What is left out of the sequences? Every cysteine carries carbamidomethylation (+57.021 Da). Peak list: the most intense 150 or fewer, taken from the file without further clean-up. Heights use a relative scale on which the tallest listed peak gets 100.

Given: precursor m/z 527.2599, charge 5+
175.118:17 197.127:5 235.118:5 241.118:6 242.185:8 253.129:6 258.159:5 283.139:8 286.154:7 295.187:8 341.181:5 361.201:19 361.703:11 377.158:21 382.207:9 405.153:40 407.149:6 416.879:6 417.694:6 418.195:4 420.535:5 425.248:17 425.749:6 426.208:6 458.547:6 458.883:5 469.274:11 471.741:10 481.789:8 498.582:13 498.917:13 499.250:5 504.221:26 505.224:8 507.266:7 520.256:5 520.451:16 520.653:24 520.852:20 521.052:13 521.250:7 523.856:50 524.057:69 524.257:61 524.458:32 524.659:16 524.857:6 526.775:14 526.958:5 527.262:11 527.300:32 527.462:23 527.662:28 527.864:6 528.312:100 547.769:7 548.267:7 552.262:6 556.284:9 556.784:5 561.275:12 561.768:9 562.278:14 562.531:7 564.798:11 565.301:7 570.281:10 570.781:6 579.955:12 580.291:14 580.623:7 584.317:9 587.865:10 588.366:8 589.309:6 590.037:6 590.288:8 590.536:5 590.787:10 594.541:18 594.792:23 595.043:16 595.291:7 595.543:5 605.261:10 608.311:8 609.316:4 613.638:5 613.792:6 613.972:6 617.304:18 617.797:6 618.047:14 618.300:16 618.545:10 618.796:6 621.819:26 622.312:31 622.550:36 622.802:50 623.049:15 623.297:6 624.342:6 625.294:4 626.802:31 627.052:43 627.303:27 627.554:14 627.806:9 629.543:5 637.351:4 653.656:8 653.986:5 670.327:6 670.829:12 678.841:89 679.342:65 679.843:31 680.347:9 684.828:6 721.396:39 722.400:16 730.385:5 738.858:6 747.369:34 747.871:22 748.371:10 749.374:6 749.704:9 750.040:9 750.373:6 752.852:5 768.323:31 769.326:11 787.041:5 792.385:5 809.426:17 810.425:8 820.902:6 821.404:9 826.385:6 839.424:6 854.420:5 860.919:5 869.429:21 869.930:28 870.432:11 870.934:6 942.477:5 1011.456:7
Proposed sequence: KEEGGRHTPFHNNYRPQFYVR (confidence 99%)
Precursor mass error: -8.0 ppm
Share of listed intensity explained: 41%
Taxon: Flavobacterium johnsoniae
Peak annotations:
175.118,y1
241.118,b2-NH3
426.208,b11+++
498.582,y11+++
498.917,y11+++ iso1
499.250,y11+++ iso2
523.856,p-NH3^5
524.057,p-NH3^5 iso1
524.257,p-NH3^5 iso2
524.458,p-NH3^5 iso3
527.262,p^5
527.462,p^5 iso1
527.662,p^5 iso2
527.864,p^5 iso3
556.284,y8-NH3++
556.784,y8-NH3++ iso1
561.275,b10-H2O++
561.768,b10-NH3++
564.798,y8++
565.301,y8++ iso1
570.281,b10++
570.781,b10++ iso1
579.955,y13+++
580.291,y13+++ iso1
580.623,y13+++ iso2
584.317,y4
613.638,y14+++
613.972,y14+++ iso1
621.819,y9++
670.327,y10-NH3++
678.841,y10++
679.342,y10++ iso1
679.843,y10++ iso2
680.347,y10++ iso3
738.858,y11-NH3++
747.369,y11++
747.871,y11++ iso1
748.371,y11++ iso2
752.852,b13++
787.041,b19+++
792.385,y19+++
809.426,y6
810.425,y6 iso1
820.902,y12++
821.404,y12++ iso1
860.919,y13-NH3++
869.429,y13++
869.930,y13++ iso1
870.432,y13++ iso2
870.934,y13++ iso3

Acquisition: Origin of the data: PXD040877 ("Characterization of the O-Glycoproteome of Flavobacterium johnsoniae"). Organism of origin: Flavobacterium johnsoniae UW101. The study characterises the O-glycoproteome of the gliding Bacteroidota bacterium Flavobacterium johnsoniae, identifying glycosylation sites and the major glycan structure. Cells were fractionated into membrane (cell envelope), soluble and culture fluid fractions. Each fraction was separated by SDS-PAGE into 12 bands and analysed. Sample details: strain: UW101; material: soluble fraction; extract: SDS-PAGE gel bands, trypsin digest. Proteins were digested with trypsin. Acquisition was done on Orbitrap Fusion Lumos.